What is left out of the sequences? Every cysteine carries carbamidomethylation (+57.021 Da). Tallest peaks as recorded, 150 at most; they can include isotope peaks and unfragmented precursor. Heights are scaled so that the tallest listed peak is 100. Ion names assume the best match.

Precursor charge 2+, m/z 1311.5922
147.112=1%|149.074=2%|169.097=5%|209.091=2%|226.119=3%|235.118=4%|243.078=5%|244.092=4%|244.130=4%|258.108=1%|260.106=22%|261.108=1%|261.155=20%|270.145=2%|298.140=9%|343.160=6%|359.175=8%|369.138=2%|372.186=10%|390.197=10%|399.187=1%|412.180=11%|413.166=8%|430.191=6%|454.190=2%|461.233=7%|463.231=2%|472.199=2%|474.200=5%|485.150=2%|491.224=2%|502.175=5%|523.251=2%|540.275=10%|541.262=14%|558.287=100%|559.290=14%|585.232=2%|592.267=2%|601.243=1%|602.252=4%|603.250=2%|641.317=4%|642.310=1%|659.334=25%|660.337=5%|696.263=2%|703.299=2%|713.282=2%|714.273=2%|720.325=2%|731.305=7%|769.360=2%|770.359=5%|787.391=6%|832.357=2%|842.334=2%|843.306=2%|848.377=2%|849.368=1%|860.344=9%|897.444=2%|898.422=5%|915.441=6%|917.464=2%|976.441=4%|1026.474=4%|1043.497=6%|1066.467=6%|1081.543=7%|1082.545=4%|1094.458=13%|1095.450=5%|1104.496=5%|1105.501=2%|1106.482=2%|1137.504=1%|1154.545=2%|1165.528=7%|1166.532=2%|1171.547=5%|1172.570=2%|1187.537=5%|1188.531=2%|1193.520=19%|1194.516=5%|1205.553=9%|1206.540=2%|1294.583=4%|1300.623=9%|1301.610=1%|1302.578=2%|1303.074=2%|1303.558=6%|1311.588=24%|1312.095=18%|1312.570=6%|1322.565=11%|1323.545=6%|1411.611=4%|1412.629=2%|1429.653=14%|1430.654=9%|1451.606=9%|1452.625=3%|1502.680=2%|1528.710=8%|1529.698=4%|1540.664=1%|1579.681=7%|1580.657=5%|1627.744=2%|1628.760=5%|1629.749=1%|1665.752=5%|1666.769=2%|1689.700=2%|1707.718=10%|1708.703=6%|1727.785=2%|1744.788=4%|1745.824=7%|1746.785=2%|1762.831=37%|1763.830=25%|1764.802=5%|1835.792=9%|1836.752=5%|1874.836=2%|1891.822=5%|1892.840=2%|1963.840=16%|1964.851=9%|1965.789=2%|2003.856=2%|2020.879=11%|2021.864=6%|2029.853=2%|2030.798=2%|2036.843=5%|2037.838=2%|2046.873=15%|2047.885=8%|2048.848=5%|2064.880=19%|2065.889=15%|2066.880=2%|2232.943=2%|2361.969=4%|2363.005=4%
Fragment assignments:
147.112,y1
169.097,PA internal
235.118,PH internal
243.078,b2-17
244.092,DQ internal
244.130,y2-17
258.108,QE internal
260.106,b2
261.108,b2+i
261.155,y2
270.145,TPA internal
298.140,PAE internal
343.160,QVD internal
359.175,b3
372.186,y3-18
390.197,y3
399.187,TPAE internal
412.180,PAEN internal
461.233,y4
463.231,EPHV internal
472.199,VDQE internal
474.200,b4
502.175,DQEE internal
540.275,y5-18
541.262,y5-17
558.287,y5
559.290,y5+i
585.232,b5-17
592.267,PHVEE internal
602.252,b5
603.250,b5+i
641.317,y6-18
642.310,y6-17
659.334,y6
660.337,y6+i
713.282,b6-18
714.273,b6-17
720.325,PHVEEQ internal
731.305,b6
770.359,y7-17
787.391,y7
842.334,b7-18
843.306,b7-17
860.344,b7
897.444,y8-18
898.422,y8-17
915.441,y8
1026.474,y9-17
1043.497,y9
1066.467,y18-17^2
1094.458,b9
1154.545,y10-17
1165.528,a10
1166.532,a10+i
1171.547,y10
1193.520,b10
1194.516,b10+i
1300.623,y11
1302.578,parent-18^2
1303.074,parent-18^2+i
1311.588,parent^2
1312.095,parent^2+i
1322.565,b11
1429.653,y12
1430.654,y12+i
1451.606,b12
1528.710,y13
1579.681,b13
1665.752,y14
1666.769,y14+i
1689.700,b14-18
1707.718,b14
1745.824,y15-17
1762.831,y15
1763.830,y15+i
1835.792,b15
1874.836,y16-17
1963.840,b16
1964.851,b16+i
2003.856,y17-17
2046.873,b17-18
2047.885,b17-18+i
2064.880,b17
2065.889,b17+i
2066.880,b17+2i
2232.943,b19
Candidate: MQVDQEEPHVEEQQQQTPAENK
Confidence: high
Alternative assignments: -
Modified residues: none; Formula: C107H168N32O43S; Mass error: +1.3 ppm; Cleavages seen: 20 of 21; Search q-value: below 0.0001; Protein: Heat shock 70 kDa protein 4 (HSPA4, P34932)

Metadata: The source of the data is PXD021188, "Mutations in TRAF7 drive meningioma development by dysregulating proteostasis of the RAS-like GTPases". In terms of species, the sample is from Homo sapiens. Sample details: material: primary meningeal cells; extract: tryptic digest, total proteome. The digestion used trypsin. Which instrument? Q Exactive HF.